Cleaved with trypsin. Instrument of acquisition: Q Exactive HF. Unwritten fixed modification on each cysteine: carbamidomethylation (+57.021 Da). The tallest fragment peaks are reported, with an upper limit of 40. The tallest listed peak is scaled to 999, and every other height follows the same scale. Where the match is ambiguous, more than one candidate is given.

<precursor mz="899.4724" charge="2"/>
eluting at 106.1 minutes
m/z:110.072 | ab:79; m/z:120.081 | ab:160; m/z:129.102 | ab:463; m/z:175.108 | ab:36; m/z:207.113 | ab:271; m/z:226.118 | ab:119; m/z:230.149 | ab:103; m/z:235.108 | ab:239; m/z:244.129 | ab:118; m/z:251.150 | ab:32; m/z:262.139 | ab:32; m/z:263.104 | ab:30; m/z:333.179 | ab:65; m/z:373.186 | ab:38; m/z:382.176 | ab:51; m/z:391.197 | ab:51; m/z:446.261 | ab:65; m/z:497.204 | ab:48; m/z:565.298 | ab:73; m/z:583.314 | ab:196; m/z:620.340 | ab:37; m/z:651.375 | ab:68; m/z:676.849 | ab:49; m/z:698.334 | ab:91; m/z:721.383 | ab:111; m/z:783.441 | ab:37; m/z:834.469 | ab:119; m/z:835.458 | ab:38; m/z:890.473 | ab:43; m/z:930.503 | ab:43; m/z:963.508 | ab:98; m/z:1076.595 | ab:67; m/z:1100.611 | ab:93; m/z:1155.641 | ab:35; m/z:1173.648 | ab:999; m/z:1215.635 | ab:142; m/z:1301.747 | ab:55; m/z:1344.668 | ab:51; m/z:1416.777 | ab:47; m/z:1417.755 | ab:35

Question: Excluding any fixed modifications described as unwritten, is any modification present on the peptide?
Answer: Negative.

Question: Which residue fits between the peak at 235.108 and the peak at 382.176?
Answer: gap=147.068; residue=phenylalanine (F); residue mass=147.068

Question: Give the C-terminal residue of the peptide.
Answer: Residue: arginine (R).

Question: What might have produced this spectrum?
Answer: SFFDKPLEITTGSLSR (0.99)

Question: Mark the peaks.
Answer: 120.081 = immonium F; 207.113 = a2; 235.108 = b2; 244.129 = int DK; 263.104 = int FD; 382.176 = b3; 391.197 = int FDK; 497.204 = b4; 620.340 = y6; 651.375 = y12²⁺; 721.383 = y7; 834.469 = y8; 890.473 = precursor-H2O²⁺; 963.508 = y9; 1076.595 = y10; 1155.641 = y11-H2O; 1173.648 = y11; 1301.747 = y12; 1416.777 = y13

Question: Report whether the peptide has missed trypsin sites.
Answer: None were missed.